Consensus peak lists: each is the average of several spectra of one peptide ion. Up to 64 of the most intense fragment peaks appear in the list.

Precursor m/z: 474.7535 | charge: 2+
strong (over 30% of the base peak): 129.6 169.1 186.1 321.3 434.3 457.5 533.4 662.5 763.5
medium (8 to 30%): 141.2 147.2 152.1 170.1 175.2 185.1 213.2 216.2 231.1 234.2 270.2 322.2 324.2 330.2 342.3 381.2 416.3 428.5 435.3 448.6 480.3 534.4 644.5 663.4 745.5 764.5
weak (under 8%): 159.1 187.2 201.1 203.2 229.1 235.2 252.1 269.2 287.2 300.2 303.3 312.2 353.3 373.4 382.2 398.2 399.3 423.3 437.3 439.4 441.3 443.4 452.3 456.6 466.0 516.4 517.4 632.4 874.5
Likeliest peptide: GQTEVLSSK
Estimated confidence: 99%
Molecular formula: C39H69N11O16; Calculated monoisotopic mass: 947.4924 Da; Explained intensity: 61%; Cleavages seen: 7 of 8
Fragment assignments: 147.2 [y1], 234.2 [y2], 321.3 [y3], 434.3 [y4], 533.4 [y5], 662.5 [y6], 763.5 [y7], 186.1 [b2], 287.2 [b3], 216.2 [y2-H2O], 303.3 [y3-H2O], 516.4 [y5-NH3], 644.5 [y6-H2O], 745.5 [y7-H2O], 874.5 [y8-NH3], 169.1 [b2-NH3], 269.2 [b3-H2O], 270.2 [b3-NH3], 398.2 [b4-H2O], 416.3 [b4 or y4-H2O], 466.0 [parent-H2O++], 435.3 [y4 isotope], 534.4 [y5 isotope], 663.4 [y6 isotope], 764.5 [y7 isotope]

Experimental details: Species: Zea mays. Ion dissociation was performed by HCD. MS2 resolution: low (0.5 m/z tolerance).